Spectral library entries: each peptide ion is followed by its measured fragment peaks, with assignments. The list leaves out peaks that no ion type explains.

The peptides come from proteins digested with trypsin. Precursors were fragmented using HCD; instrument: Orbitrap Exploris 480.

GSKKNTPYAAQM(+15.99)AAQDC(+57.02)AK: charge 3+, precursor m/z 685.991
101.0705=25.6 imm(Q);129.1021=90.7 y1-H2O
130.0867=13.7 y1-NH3;136.0757=19.3 imm(Y)
147.1125=27.3 y1;200.1025=14.1 internal-AQ
233.1277=21.8 internal-PY-CO;261.1240=13.8 internal-PY
378.1801=19.4 y3;429.7282=12.8 b8-H2O^2
465.7401=15.1 b9-NH3^2;474.2523=20.7 b9^2
493.2094=25.2 y4;501.2582=17.5 b10-NH3^2
509.7678=26.0 b10^2;510.7109=31.1 y9-H2O^2
519.7179=12.8 y9^2;565.2910=12.9 b11-NH3^2
573.7979=34.0 b11^2;616.3417=20.8 b6
621.2635=41.4 y5;638.3074=12.6 b12-H2O^2
647.3166=15.8 b12^2;680.3264=23.6 precursor-NH3^3
692.3017=74.5 y6;720.8234=15.9 y13^2
763.3372=100.0 y7;876.4594=14.7 b8
910.3747=70.1 y8;947.4937=29.5 b9
1018.5365=41.1 b10;1021.3894=20.9 y9-NH3
1038.4438=17.0 y9;1109.4772=26.7 y10
Confidence: very strong, 99%

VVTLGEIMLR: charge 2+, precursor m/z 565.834
102.0549=1.6 imm(E);143.1169=1.7 internal-LG-CO
171.1129=1.8 internal-LG;171.1491=68.7 a2
173.1274=2.0 internal-VT-CO;175.1190=9.4 y1
187.1439=28.7 internal-TL-CO;197.1280=2.6 internal-TL-H2O
199.1440=37.3 b2;201.1244=4.0 internal-VT
215.1388=10.7 internal-TL;254.1503=1.4 internal-TLG-H2O
272.1605=2.1 internal-TLG;282.1811=12.3 b3-H2O
288.2011=3.0 y2;300.1919=14.3 b3
395.2635=3.1 b4-H2O;416.2398=1.5 y7^2
419.2419=5.3 y3;507.2922=5.5 y9-H2O^2
532.3270=9.5 y4;556.8271=5.1 precursor-H2O^2
661.3680=8.8 y5;718.3914=80.4 y6
831.4766=29.5 y7;914.5108=2.6 y8-H2O
915.4937=1.8 y8-NH3;932.5226=100.0 y8
1031.5800=5.7 y9
Confidence: very strong, 99%

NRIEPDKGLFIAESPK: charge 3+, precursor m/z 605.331
102.0549=16.3 imm(E);120.0807=35.1 imm(F)
129.1022=100.0 y1-H2O;130.0861=13.9 y1-NH3
147.1127=34.6 y1;244.1651=27.9 y2
331.1969=14.7 y3;446.7350=17.3 b8-H2O^2
455.7410=17.9 b8^2;513.2771=59.8 b4
531.2769=24.6 y5;599.3232=17.9 precursor-H2O^3
644.3602=30.5 y6;725.3568=41.2 b6
791.4254=56.9 y7;853.4540=13.5 b7
961.5325=39.5 y9
Confidence: very strong, 99%

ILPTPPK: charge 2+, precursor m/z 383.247
129.1021=48.7 y1-H2O;130.0862=10.6 y1-NH3
147.1126=18.8 y1;171.1125=8.2 internal-PT-CO
181.0965=4.1 internal-PT-H2O;199.1076=7.3 internal-PT
199.1802=69.0 a2;227.1754=17.8 b2
244.1650=13.2 y2;261.1572=2.9 y5-H2O^2
270.1626=32.4 y5^2;323.2079=3.2 y3-H2O
341.2179=100.0 y3;442.2655=7.0 y4
521.3075=13.0 y5-H2O;539.3185=31.2 y5
652.4050=4.1 y6
Confidence: very strong, 99%

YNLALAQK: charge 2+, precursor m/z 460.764
101.0709=14.1 imm(Q);129.1021=40.6 y1-H2O
130.0863=12.3 y1-NH3;136.0756=100.0 imm(Y)
147.1126=24.5 y1;258.1436=8.0 y2-NH3
261.0868=11.1 b2-NH3;278.1129=28.3 b2
346.2068=8.8 y3;530.3307=19.6 y5
643.4131=26.5 y6;740.4241=6.7 y7-NH3
757.4583=11.9 y7
Confidence: very strong, 99%

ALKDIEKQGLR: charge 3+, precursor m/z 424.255
101.0708=40.5 imm(Q);102.0550=77.0 imm(E)
157.1335=84.5 a2;175.1190=53.6 y1
345.2245=37.6 y3;473.2831=50.6 y4
479.7708=40.7 y8^2;543.8181=100.0 y9^2
600.3671=15.8 y10^2;600.8643=16.7 y10^2 M+1
601.3756=25.2 y5;730.4154=15.8 y6
958.5303=16.1 y8
Confidence: very strong, 99%